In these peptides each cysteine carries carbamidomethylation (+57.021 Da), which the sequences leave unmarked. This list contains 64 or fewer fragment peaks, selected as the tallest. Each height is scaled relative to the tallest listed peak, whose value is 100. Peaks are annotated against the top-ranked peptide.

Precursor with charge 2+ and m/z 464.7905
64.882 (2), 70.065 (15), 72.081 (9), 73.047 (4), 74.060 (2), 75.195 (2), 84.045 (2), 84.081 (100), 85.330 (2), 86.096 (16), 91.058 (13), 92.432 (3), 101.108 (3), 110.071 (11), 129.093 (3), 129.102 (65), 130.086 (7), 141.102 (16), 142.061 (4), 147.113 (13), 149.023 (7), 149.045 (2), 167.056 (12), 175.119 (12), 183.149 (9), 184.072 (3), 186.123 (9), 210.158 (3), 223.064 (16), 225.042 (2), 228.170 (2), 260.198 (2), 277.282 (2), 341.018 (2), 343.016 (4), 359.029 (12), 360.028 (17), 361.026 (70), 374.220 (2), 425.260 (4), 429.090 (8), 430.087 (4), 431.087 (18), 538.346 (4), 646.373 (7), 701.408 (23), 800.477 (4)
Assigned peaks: 175.12 -> y1 +R | 425.26 -> y3 +IH | 538.35 -> y4 +L | 701.41 -> y5 +Y | 800.48 -> y6 +V | 228.17 -> b2 +KV | 210.16 -> b2-H2O | 101.11 -> a1 | 72.08 -> imm. V | 84.08 -> imm. K-NH3 | 86.10 -> imm. L/I | 110.07 -> imm. H
Best hit: KVYLIHR (firm, 99%)
Calculated mass: 927.5654 Da
Precursor mass error: +1.1 ppm
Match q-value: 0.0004
Precursor neutral mass: 927.566 Da
Residues the ladder does not order: I5-H6

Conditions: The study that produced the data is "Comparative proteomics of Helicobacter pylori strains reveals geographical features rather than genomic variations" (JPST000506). Conditions of this sample: organism: Helicobacter pylori. The sample was digested using trypsin.